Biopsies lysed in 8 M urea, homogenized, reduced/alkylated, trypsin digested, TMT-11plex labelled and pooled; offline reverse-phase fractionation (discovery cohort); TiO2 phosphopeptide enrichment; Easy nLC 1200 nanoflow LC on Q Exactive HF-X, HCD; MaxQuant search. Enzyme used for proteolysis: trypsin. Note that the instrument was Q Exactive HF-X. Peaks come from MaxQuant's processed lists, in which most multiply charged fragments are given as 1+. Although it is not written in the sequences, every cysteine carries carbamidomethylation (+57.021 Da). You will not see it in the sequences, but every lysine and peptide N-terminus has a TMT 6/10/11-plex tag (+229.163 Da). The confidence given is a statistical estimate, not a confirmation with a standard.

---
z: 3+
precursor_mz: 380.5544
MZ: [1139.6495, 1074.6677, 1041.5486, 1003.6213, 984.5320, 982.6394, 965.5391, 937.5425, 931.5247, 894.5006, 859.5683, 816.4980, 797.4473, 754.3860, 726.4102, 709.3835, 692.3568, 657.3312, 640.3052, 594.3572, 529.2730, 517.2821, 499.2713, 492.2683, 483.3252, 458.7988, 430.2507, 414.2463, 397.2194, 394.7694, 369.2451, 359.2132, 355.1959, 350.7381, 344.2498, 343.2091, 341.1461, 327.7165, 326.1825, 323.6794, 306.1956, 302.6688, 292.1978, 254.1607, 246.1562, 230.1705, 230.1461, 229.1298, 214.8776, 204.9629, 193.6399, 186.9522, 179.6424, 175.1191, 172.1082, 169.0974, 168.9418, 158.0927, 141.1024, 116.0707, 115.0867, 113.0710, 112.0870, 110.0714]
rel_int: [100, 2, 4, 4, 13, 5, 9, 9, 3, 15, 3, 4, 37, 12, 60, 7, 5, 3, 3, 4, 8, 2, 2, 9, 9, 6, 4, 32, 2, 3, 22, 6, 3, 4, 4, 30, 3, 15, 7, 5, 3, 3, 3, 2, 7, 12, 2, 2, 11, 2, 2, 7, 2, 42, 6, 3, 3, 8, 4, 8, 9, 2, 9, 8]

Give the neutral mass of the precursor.
The calculation (m/z − 1.00728) × 3 returns 1138.641 Da.

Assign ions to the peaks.
112.0870: Imm-R-NH3 | 141.1024: AP-CO internal | 158.0927: y1-NH3 | 169.0974: AP internal | 172.1082: y3²⁺ | 175.1191: y1 | 193.6399: b1²⁺ | 229.1298: y2-NH3 | 230.1705: intact tag | 246.1562: y2 | 306.1956: b3²⁺ | 326.1825: y3-NH3 | 341.1461: PQD internal | 343.2091: y3 | 355.1959: b4-NH3²⁺ | 397.2194: y4-NH3 | 414.2463: y4 | 483.3252: b2 | 529.2730: y5 | 594.3572: b3-NH3 | 640.3052: y6-NH3 | 657.3312: y6 | 709.3835: b4-NH3 | 726.4102: b4 | 754.3860: y7 | 797.4473: b5 | 894.5006: b6 | 937.5425: a7 | 965.5391: b7 | 1139.6495: parent

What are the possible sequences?
RPQDAPAR (99%)

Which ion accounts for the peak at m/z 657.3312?
The peak at m/z 657.3312 is y6: the last 6 residues (QDAPAR), charge 1+.